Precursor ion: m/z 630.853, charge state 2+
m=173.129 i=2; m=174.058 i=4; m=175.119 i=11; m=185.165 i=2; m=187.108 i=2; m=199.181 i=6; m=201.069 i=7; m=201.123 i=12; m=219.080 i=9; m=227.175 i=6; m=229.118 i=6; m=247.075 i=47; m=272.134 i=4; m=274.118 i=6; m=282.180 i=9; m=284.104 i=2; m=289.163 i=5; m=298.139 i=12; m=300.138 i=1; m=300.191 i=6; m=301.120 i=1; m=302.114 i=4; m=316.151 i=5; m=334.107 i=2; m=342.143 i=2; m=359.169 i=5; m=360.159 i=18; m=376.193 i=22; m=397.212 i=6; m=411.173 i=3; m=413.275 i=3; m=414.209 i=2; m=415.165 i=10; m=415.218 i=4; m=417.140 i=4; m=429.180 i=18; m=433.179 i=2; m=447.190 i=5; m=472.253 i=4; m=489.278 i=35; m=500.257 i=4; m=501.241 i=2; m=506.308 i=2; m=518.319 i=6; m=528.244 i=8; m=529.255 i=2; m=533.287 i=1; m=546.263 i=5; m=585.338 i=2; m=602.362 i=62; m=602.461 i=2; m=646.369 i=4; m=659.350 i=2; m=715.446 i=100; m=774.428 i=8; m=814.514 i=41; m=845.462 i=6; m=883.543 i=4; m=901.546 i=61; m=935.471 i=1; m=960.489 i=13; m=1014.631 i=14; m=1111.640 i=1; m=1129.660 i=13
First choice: MDLSVIILSNR (99%)
Modified residues: none | Calculated monoisotopic mass: 1259.6908 Da | Intensity explained: 84% | Backbone bonds with an ion: 10 of 10 | Protein match: D-alanyl-D-alanine carboxypeptidase (B9G79_09330, A0A1Z3N8L2) | Location: 313-323 | Organism: Bdellovibrio bacteriovorus
Annotated peaks:
m=173.129 i=2 "int. LS-CO"; m=174.058 i=4 "none"; m=175.119 i=11 "y1"; m=185.165 i=2 "none"; m=187.108 i=2 "int. SV"; m=199.181 i=6 "int. II-CO"; m=201.069 i=7 "none"; m=201.123 i=12 "int. LS"; m=219.080 i=9 "a2"; m=227.175 i=6 "int. II"; m=229.118 i=6 "int. DL"; m=247.075 i=47 "b2"; m=272.134 i=4 "y2-NH3"; m=274.118 i=6 "none"; m=282.180 i=9 "int. LSV-H2O"; m=284.104 i=2 "none"; m=289.163 i=5 "y2"; m=298.139 i=12 "int. DLS-H2O"; m=300.138 i=1 "none"; m=300.191 i=6 "int. LSV"; m=301.120 i=1 "none"; m=302.114 i=4 "none"; m=316.151 i=5 "int. DLS"; m=334.107 i=2 "none"; m=342.143 i=2 "none"; m=359.169 i=5 "y3-NH3"; m=360.159 i=18 "b3"; m=376.193 i=22 "y3"; m=397.212 i=6 "none"; m=411.173 i=3 "none"; m=413.275 i=3 "int. LSVI"; m=414.209 i=2 "none"; m=415.165 i=10 "none"; m=415.218 i=4 "int. DLSV"; m=417.140 i=4 "none"; m=429.180 i=18 "b4-H2O"; m=433.179 i=2 "none"; m=447.190 i=5 "b4"; m=472.253 i=4 "y4-NH3"; m=489.278 i=35 "y4"; m=500.257 i=4 "none"; m=501.241 i=2 "none"; m=506.308 i=2 "none"; m=518.319 i=6 "none"; m=528.244 i=8 "b5-H2O"; m=529.255 i=2 "none"; m=533.287 i=1 "none"; m=546.263 i=5 "b5"; m=585.338 i=2 "y5-NH3"; m=602.362 i=62 "y5"; m=602.461 i=2 "none"; m=646.369 i=4 "none"; m=659.350 i=2 "b6"; m=715.446 i=100 "y6"; m=774.428 i=8 "none"; m=814.514 i=41 "y7"; m=845.462 i=6 "none"; m=883.543 i=4 "y8-H2O"; m=901.546 i=61 "y8"; m=935.471 i=1 "none"; m=960.489 i=13 "none"; m=1014.631 i=14 "y9"; m=1111.640 i=1 "y10-H2O"; m=1129.660 i=13 "y10"

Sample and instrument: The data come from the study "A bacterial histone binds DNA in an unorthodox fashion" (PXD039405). Recorded for this sample: organism: Bdellovibrio bacteriovorus; material: cells; extract: whole cell extract; method: Q Exactive, HCD, 120 min gradient. The peptides come from proteins digested with trypsin. Fragmentation method: HCD.